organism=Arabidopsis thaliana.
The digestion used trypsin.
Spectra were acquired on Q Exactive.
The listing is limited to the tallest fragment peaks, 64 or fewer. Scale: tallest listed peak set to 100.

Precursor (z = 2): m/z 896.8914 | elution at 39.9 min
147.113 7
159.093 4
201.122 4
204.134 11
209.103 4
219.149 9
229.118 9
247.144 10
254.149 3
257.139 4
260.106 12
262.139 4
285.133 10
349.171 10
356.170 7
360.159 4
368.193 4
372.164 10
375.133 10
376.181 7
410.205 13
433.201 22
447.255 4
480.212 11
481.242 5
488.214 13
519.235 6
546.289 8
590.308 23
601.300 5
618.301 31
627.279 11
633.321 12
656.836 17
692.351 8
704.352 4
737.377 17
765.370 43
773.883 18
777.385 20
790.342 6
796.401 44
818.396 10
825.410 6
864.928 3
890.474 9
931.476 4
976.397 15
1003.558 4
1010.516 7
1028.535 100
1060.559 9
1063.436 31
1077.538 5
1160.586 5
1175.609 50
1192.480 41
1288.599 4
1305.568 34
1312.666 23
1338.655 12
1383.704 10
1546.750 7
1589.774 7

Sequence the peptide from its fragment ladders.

For the precursor at m/z 896.8914 in charge state 2+, the neutral mass is 1791.768 Da.

y ions, from the C-terminus, starting at water plus a proton (19.018):
y1 147.113: +128.095 = K
y2 262.139: +115.026 = D
y3 349.171: +87.032 = S
y4 480.212: +131.041 = M
y5 627.279: +147.067 = F
y6 790.342: +163.063 = Y
y8 976.397: +186.055 = possibly A + D, or E + G
y9 1063.436: +87.039 = S
y10 1192.480: +129.044 = E
y11 1305.568: +113.088 = L/I
Going from the last y ion to the whole peptide (MH+): 487.21 = an open gap

From a start of one proton (1.007), the b ions read from the N-terminal end:
b2 229.118: +228.111 = possibly D + L/I, or E + V, or M + P
b3 360.159: +131.041 = M
b4 488.214: +128.055 = Q
b5 601.300: +113.086 = L/I

So far the sequence reads (228.111 Da)MQLES(186.055 Da)YFMSDK, with masses in place of the unread parts. Read L as L or I.

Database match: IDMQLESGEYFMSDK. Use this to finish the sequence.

The gap of 228.111 is ID, calculated 228.111.
The gap of 186.055 is GE, calculated 186.064.
Whole peptide: calculated 1791.770 Da, measured 1791.768.

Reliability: 99%
Matched peaks:
  147.113 y1
  201.122 a2
  229.118 b2
  262.139 y2
  349.171 y3
  360.159 b3
  375.133 internal DMQ
  480.212 y4
  488.214 b4
  601.300 b5
  627.279 y5
  790.342 y6
  976.397 y8
  1063.436 y9
  1192.480 y10
  1305.568 y11